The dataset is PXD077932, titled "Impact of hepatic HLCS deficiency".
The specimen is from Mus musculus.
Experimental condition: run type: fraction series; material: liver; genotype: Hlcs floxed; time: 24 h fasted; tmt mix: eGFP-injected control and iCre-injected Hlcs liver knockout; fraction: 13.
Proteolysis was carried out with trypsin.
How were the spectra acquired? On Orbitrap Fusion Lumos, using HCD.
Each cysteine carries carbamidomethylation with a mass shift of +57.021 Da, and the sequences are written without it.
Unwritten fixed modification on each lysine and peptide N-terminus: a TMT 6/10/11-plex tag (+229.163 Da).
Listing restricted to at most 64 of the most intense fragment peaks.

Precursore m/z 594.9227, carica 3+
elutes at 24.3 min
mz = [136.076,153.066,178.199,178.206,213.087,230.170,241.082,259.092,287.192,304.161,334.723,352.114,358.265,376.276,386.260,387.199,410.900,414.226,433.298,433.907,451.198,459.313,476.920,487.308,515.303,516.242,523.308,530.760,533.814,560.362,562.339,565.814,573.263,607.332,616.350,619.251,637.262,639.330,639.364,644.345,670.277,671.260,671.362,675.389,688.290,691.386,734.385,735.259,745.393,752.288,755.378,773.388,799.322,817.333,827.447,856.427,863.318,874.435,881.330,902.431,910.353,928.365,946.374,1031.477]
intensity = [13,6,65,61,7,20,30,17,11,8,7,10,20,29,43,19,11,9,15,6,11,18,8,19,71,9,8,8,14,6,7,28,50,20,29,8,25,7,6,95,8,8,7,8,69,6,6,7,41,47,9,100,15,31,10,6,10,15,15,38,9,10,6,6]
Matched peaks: b5 773.388, b4 644.345, b3 515.303, y6-CH4SO 688.290, y5-CH4SO 573.263, y6 752.288, b2 386.260, a5 745.393, b6 902.431, y7-CH4SO 817.333, int EE-H2O 241.082, a4 616.350, y5 637.262, a2 358.265, cleaved tag 230.170, y3-CH4SO 387.199, a3 487.308, int EE 259.092, y7 881.330, a6 874.435, y3 451.198, b1 287.192, y7-H2O 863.318, b5-H2O 755.378, y4-CH4SO 516.242, y2 304.161, y5-H2O 619.251, y6-NH3 735.259, b7 1031.477, y8-CH4SO 946.374
Proposed peptide: GVEEEEEDGEM[Oxidation]RE - very high
PTMs: oxidation on M11
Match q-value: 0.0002
Protein: Small nuclear ribonucleoprotein F (Snrpf, P62307)
Position in protein: 74-86
Protein's organism: Mus musculus
Residues whose order the peaks leave open: G9-E10, R12-E13